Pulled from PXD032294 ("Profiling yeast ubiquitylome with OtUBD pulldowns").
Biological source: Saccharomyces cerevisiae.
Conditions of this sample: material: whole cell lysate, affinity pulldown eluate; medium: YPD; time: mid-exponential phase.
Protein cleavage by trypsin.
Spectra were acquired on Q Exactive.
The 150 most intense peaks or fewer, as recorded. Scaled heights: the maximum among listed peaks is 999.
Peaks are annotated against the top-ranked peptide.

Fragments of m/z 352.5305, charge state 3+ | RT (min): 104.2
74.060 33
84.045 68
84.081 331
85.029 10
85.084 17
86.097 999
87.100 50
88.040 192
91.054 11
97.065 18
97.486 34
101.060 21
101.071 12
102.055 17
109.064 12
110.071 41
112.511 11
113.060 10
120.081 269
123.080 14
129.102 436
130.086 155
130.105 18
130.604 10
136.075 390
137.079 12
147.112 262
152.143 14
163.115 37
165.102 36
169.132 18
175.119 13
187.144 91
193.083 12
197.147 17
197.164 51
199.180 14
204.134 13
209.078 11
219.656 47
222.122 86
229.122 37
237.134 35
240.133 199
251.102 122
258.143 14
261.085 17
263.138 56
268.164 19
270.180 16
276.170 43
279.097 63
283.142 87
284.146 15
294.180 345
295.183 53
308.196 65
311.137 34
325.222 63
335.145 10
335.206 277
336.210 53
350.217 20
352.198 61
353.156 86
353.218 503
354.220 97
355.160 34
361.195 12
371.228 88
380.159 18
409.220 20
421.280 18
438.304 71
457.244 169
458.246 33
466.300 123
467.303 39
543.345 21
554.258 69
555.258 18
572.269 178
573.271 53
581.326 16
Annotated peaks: [(147.112, "y_1"), (74.060, "y_1(2+)"), (294.180, "y_2"), (457.244, "y_3"), (229.122, "y_3(2+)"), (572.269, "y_4"), (258.143, "b_2"), (371.228, "b_3"), (129.102, "y_1-18"), (130.086, "y_1-17"), (276.170, "y_2-18"), (554.258, "y_4-18"), (240.133, "b_2-18"), (466.300, "b_4-18"), (581.326, "b_5-18"), (102.055, "a_1"), (251.102, "int(DY-28)"), (279.097, "int(DY)"), (283.142, "int(YF-28)"), (311.137, "int(YF)"), (84.045, "immonium E-18"), (84.081, "immonium K-17"), (86.097, "immonium L/I"), (88.040, "immonium D"), (120.081, "immonium F"), (136.075, "immonium Y"), (85.084, "immonium K-17 M+1"), (87.100, "immonium L/I M+1"), (130.105, "y_1-18 M+1"), (137.079, "immonium Y M+1"), (284.146, "int(YF-28) M+1"), (295.183, "y_2 M+1"), (458.246, "y_3 M+1"), (467.303, "b_4-18 M+1"), (555.258, "y_4-18 M+1"), (573.271, "y_4 M+1")]
Peptide call: EKLLDYFK, probability 99%
Calculated monoisotopic mass: 1054.5699 Da; Precursor error: -0.2 ppm; Matched intensity: 69%; From protein: Ketol-acid reductoisomerase, mitochondrial (ILV5, P06168); Location: 69-76; Measured neutral mass: 1054.570 Da; Residues whose order the peaks leave open: E1-K2